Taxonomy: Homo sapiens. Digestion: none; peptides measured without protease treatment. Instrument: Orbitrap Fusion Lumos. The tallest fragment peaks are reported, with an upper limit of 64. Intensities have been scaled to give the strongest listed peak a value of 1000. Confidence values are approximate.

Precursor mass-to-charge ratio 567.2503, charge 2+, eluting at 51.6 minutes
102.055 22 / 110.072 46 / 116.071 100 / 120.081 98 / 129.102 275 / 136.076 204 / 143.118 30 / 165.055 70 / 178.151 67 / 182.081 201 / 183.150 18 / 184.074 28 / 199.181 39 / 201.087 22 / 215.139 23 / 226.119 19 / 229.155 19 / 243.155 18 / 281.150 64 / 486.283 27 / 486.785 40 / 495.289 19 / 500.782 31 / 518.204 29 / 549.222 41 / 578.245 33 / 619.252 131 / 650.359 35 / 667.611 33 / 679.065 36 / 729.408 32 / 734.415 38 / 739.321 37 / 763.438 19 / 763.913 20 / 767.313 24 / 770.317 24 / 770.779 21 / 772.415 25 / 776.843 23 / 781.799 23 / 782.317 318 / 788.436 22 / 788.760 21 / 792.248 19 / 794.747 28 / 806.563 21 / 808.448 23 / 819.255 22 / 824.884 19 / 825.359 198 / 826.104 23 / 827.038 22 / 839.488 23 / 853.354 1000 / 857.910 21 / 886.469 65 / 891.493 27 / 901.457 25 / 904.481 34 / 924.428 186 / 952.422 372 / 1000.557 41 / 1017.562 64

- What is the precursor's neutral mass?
  The expression (m/z − 1.00728) × 2 evaluates to 1132.486 Da.

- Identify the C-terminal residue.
  Y, that is, tyrosine.

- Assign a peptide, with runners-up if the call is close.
  RMDDTYAVY (0.99)

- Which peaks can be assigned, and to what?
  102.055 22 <n/a> / 110.072 46 <n/a> / 116.071 100 <n/a> / 120.081 98 <n/a> / 129.102 275 <n/a> / 136.076 204 <immonium Y> / 143.118 30 <n/a> / 165.055 70 <n/a> / 178.151 67 <n/a> / 182.081 201 <y1> / 183.150 18 <n/a> / 184.074 28 <n/a> / 199.181 39 <n/a> / 201.087 22 <n/a> / 215.139 23 <n/a> / 226.119 19 <n/a> / 229.155 19 <n/a> / 243.155 18 <n/a> / 281.150 64 <y2> / 486.283 27 <n/a> / 486.785 40 <n/a> / 495.289 19 <n/a> / 500.782 31 <n/a> / 518.204 29 <b4> / 549.222 41 <n/a> / 578.245 33 <n/a> / 619.252 131 <b5> / 650.359 35 <n/a> / 667.611 33 <n/a> / 679.065 36 <n/a> / 729.408 32 <n/a> / 734.415 38 <n/a> / 739.321 37 <n/a> / 763.438 19 <n/a> / 763.913 20 <n/a> / 767.313 24 <n/a> / 770.317 24 <n/a> / 770.779 21 <n/a> / 772.415 25 <n/a> / 776.843 23 <n/a> / 781.799 23 <n/a> / 782.317 318 <b6> / 788.436 22 <n/a> / 788.760 21 <n/a> / 792.248 19 <n/a> / 794.747 28 <n/a> / 806.563 21 <n/a> / 808.448 23 <n/a> / 819.255 22 <n/a> / 824.884 19 <n/a> / 825.359 198 <a7> / 826.104 23 <n/a> / 827.038 22 <n/a> / 839.488 23 <n/a> / 853.354 1000 <b7> / 857.910 21 <n/a> / 886.469 65 <n/a> / 891.493 27 <n/a> / 901.457 25 <n/a> / 904.481 34 <n/a> / 924.428 186 <a8> / 952.422 372 <b8> / 1000.557 41 <n/a> / 1017.562 64 <n/a>

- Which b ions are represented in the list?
  b4, b5, b6, b7 and b8.